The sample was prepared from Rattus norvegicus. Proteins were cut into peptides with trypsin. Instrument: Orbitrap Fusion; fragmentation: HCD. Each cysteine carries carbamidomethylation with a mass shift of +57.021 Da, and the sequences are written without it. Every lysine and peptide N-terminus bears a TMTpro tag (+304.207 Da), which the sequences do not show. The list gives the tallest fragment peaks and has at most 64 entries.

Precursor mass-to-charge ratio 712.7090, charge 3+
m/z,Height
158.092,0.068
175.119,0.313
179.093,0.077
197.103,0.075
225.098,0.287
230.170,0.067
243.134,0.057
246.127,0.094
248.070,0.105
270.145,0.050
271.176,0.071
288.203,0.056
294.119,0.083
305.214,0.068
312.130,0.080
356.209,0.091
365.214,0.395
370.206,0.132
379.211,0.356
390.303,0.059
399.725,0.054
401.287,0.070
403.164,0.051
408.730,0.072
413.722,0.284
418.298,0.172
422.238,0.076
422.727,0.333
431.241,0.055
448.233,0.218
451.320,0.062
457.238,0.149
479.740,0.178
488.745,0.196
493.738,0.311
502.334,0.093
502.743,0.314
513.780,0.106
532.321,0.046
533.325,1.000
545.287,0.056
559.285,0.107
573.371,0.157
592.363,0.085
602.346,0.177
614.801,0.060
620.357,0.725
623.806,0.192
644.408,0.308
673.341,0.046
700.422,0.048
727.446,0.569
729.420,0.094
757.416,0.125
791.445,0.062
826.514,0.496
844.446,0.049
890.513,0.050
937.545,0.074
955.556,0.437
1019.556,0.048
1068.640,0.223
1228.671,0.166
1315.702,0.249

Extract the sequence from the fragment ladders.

Taking the precursor at m/z 712.7090 with its charge of 3+, we get a neutral mass of 2135.105 Da.

y series, C-terminal end first, starting from the mass of water plus a proton (19.018):
y1 175.119: +156.101 = R
y2 288.203: +113.084 = L/I
y3 401.287: +113.084 = L/I
y4 502.334: +101.047 = T
y5 573.371: +71.037 = A
y6 644.408: +71.037 = A
y7 791.445: +147.037 = M(+15.99)
y8 890.513: +99.068 = V
y9 1019.556: +129.043 = E
Last y ion to MH+: 1116.56 = a gap, left open

b series (read from the N-terminus; start 1.007, a proton):
b1 418.298: +417.291 = L/I with the terminal +304.21
b2 533.325: +115.027 = D
b3 620.357: +87.032 = S
b4 757.416: +137.059 = H
b5 844.446: +87.030 = S

Between the cleavages of b 844.446 and y 1019.556, by the precursor mass: 273.12 = a gap that may be C(+57.02) + L/I, or S + W (this step gives no order)

Together the steps give LDSHS{273.12}EVM(ox)AATLLR, with each open stretch written as its mass. Mass does not tell L from I, so L stands for either.

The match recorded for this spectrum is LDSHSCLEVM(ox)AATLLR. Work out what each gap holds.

273.12: C(cam)L, 273.115 by calculation
Its calculated mass is 2135.104 Da, and the precursor gives 2135.105.

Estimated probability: 99%
Ions assigned: 533.325 -> b2; 620.357 -> b3; 727.446 -> y7-CH4SO; 826.514 -> y8-CH4SO; 955.556 -> y9-CH4SO; 379.211 -> b4 2+; 422.727 -> b5 2+; 502.743 -> b6 2+; 175.119 -> y1; 493.738 -> b6-H2O 2+; 644.408 -> y6; 225.098 -> int SH; 413.722 -> b5-H2O 2+; 1315.702 -> y12-CH4SO; 1068.640 -> y10-CH4SO; 623.806 -> b8 2+; 602.346 -> b3-H2O; 418.298 -> b1; 1228.671 -> y11-CH4SO; 573.371 -> y5; 370.206 -> b4-H2O 2+; 757.416 -> b4; 559.285 -> b7 2+; 248.070 -> int SC; 729.420 -> a4; 502.334 -> y4; 592.363 -> a3; 294.119 -> int SHS-H2O; 312.130 -> int SHS; 197.103 -> int SH-CO; 271.176 -> y2-NH3; 401.287 -> y3; 158.092 -> y1-NH3; 305.214 -> cleaved tag; 791.445 -> y7; 614.801 -> b8-H2O 2+; 390.303 -> a1; 243.134 -> int LE; 288.203 -> y2; 403.164 -> int CLE; 890.513 -> y8; 844.446 -> b5; 1019.556 -> y9; 673.341 -> b9 2+